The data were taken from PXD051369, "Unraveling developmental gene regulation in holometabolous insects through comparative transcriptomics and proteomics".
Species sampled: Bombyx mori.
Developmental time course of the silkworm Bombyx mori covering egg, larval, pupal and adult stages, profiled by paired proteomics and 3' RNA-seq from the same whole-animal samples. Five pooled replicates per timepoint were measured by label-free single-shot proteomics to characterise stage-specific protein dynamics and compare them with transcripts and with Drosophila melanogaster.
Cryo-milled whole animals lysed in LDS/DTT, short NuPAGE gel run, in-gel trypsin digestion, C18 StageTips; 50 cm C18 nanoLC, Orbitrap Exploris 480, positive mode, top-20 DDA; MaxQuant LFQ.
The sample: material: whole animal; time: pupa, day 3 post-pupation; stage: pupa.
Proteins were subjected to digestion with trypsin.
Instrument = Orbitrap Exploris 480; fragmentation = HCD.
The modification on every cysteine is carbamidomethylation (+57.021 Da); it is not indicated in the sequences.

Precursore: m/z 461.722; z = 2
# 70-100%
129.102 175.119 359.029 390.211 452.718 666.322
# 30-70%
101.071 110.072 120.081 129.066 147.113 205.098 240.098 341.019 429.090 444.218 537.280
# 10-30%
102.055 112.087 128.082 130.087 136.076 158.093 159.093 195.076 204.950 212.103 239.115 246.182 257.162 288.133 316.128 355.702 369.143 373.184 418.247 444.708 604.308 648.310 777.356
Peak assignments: 101.071 -> a1, 102.055 -> Imm-E, 112.087 -> Imm-R-NH3, 120.081 -> Imm-F, 158.093 -> y1-NH3, 175.119 -> y1, 239.115 -> b2-H2O, 240.098 -> b2-NH3, 369.143 -> b3-NH3, 373.184 -> y3-NH3, 390.211 -> y3, 452.718 -> p-H2O++, 537.280 -> y4, 648.310 -> y5-H2O, 666.322 -> y5, 777.356 -> y6-NH3
Peptide call: QQEFSQR, 0.99
Modifications: none
Elemental formula: C38H59N13O14
Theoretical neutral mass: 921.4304 Da
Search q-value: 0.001
Observed mass: 921.429 Da